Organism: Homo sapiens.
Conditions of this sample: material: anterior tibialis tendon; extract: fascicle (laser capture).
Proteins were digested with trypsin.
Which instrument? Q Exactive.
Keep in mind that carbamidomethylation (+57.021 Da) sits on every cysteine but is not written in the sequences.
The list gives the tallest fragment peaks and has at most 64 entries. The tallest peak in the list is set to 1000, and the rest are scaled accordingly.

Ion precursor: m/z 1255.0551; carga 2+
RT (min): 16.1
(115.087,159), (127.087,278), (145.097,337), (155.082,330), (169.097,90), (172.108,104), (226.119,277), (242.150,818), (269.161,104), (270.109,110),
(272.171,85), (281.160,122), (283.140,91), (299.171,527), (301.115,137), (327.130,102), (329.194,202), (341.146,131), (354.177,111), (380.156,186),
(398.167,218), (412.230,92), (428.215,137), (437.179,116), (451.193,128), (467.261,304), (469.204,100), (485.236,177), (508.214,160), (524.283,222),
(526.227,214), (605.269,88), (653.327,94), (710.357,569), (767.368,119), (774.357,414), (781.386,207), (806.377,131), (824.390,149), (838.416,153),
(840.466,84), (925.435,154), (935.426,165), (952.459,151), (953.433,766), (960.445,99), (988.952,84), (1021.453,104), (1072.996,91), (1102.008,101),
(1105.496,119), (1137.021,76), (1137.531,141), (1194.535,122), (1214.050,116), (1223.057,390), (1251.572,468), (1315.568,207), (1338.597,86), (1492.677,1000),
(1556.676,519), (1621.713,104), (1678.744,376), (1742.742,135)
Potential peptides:
1. GDAGPAGP(ox)KGEPGSP(ox)GENGAP(ox)GQM(ox)GPR (about even, 40%)
2. none of these (about even, 60%)
Precursor neutral mass: 2508.096 Da
Labelled peaks:
(115.087,159) = ?, (127.087,278) = ?, (145.097,337) = ?, (155.082,330) = ?, (169.097,90) = ?, (172.108,104) = ?, (226.119,277) = int AGP, (242.150,818) = ?, (269.161,104) = ?, (270.109,110) = ?,
(272.171,85) = y2, (281.160,122) = ?, (283.140,91) = int GPAG, (299.171,527) = int GP(ox)K, (301.115,137) = b4, (327.130,102) = ?, (329.194,202) = y3, (341.146,131) = int DAGP, (354.177,111) = ?, (380.156,186) = b5-H2O,
(398.167,218) = b5, (412.230,92) = y4-CH4SO, (428.215,137) = int P(ox)KGE, (437.179,116) = ?, (451.193,128) = b6-H2O, (467.261,304) = int PAGP(ox)K, (469.204,100) = b6, (485.236,177) = ?, (508.214,160) = b7-H2O, (524.283,222) = int PAGP(ox)KG,
(526.227,214) = b7, (605.269,88) = ?, (653.327,94) = ?, (710.357,569) = y7-CH4SO, (767.368,119) = b9, (774.357,414) = y7, (781.386,207) = ?, (806.377,131) = b10-H2O, (824.390,149) = b10, (838.416,153) = y9-CH4SO,
(840.466,84) = ?, (925.435,154) = a11, (935.426,165) = b11-H2O, (952.459,151) = y10-CH4SO, (953.433,766) = b11, (960.445,99) = ?, (988.952,84) = ?, (1021.453,104) = ?, (1072.996,91) = ?, (1102.008,101) = ?,
(1105.496,119) = ?, (1137.021,76) = ?, (1137.531,141) = ?, (1194.535,122) = b14, (1214.050,116) = ?, (1223.057,390) = prec-CH4SO++, (1251.572,468) = y13-CH4SO, (1315.568,207) = y13, (1338.597,86) = y14-CH4SO, (1492.677,1000) = y16-CH4SO,
(1556.676,519) = y16, (1621.713,104) = y17-CH4SO, (1678.744,376) = y18-CH4SO, (1742.742,135) = y18